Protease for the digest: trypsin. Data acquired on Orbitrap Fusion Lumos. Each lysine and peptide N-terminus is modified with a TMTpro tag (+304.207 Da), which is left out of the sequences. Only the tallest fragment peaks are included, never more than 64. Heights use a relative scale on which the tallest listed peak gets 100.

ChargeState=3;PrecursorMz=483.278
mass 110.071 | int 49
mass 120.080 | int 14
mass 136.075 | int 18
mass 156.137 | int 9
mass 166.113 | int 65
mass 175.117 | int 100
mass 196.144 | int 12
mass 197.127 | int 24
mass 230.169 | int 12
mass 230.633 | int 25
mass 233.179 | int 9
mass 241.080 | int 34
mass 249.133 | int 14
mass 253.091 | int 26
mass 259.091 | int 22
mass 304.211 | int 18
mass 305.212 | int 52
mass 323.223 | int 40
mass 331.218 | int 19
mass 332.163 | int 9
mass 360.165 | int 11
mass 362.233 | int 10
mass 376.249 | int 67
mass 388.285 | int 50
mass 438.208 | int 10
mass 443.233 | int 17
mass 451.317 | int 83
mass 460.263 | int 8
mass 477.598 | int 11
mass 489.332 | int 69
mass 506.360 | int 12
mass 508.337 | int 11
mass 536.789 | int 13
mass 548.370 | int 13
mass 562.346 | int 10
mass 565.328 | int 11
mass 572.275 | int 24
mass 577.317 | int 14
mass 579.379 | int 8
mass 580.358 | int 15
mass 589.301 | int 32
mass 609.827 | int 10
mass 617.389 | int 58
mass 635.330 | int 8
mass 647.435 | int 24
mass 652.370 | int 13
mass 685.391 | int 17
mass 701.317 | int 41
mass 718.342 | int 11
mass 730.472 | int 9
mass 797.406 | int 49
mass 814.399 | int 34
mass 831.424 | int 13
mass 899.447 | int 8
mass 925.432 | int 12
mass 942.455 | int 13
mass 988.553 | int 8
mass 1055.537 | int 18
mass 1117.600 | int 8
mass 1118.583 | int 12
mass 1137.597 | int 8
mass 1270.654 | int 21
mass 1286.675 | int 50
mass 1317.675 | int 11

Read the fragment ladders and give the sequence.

The precursor has m/z 483.278 and charge 3+, which gives a neutral mass of 1446.812 Da.

y series read C-terminus first; origin at water plus a proton (19.018):
y1 175.117: +156.099 = R
y2 331.218: +156.101 = R
y3 460.263: +129.045 = E
y4 589.301: +129.038 = E
y5 718.342: +129.041 = E
y6 831.424: +113.082 = L/I
How far from the last y ion to MH+? 616.40 = tentatively R + R, after taking off the terminal +304.21

b ladder (N-terminus first), start = proton (1.007):
b1 376.249: +375.242 = A with the terminal +304.21
b2 489.332: +113.083 = L/I
b3 617.389: +128.057 = Q
b4 730.472: +113.083 = L/I
b6 988.553: +258.081 = tentatively E + E
b7 1117.600: +129.047 = E
Going from the last b ion to the whole peptide (MH+ minus water): 312.21 = tentatively R + R

The match is the peptide ALQLEEERR. Its calculated mass is 1446.812 Da. The mass differences alone cannot distinguish L from I.

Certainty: secure
Peak assignments:
y1	175.12
b2	489.33
b1	376.25
y2 2+	166.11
b3	617.39
tag ion	305.21
y5-NH3	701.32
y6-NH3	814.40
int EE-H2O	241.08
y4	589.30
y3 2+	230.63
y4-NH3	572.28
int EE	259.09
y2	331.22
y8-NH3	1055.54
y3-NH3	443.23
y6	831.42
y8 2+	536.79
y7-NH3	942.46
y5	718.34
p-NH3 3+	477.60
b4	730.47
y3	460.26
b7	1117.60
b6	988.55